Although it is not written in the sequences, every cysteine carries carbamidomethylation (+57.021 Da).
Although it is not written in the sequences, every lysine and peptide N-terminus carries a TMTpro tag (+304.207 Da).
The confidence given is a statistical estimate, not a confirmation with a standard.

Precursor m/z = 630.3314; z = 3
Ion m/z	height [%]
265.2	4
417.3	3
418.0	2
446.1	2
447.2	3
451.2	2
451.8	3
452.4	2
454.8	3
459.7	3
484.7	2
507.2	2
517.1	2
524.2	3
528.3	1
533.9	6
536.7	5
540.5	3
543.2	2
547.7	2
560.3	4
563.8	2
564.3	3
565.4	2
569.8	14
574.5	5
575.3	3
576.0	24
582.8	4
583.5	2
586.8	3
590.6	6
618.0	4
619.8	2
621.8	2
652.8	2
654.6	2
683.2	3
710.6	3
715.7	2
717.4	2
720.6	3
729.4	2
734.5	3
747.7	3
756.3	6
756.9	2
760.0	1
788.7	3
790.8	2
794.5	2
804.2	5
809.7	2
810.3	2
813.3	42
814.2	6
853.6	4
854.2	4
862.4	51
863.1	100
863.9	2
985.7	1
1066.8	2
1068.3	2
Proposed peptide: LSDQCTGLQGFLVF (0.90)
Elemental formula: C79[13C]7H134N18[15N]2O25S; Calculated mass: 1887.9725 Da; Protein: Tubulin alpha-4A chain (Tuba4a, P68368); Location: 125-138; Organism: Mus musculus; Stretches of unproven order: L1-L12
Ion assignments: y2 265.2; y5-H2O 564.3; b12(2+) 813.3; b13(2+) 862.4

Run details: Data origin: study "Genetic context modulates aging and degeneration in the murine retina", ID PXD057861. The sample analysed here came from Mus musculus. enzyme=trypsin. Instrument and fragmentation method: Orbitrap Eclipse, CID. Fragment m/z values are accurate only to about 0.5.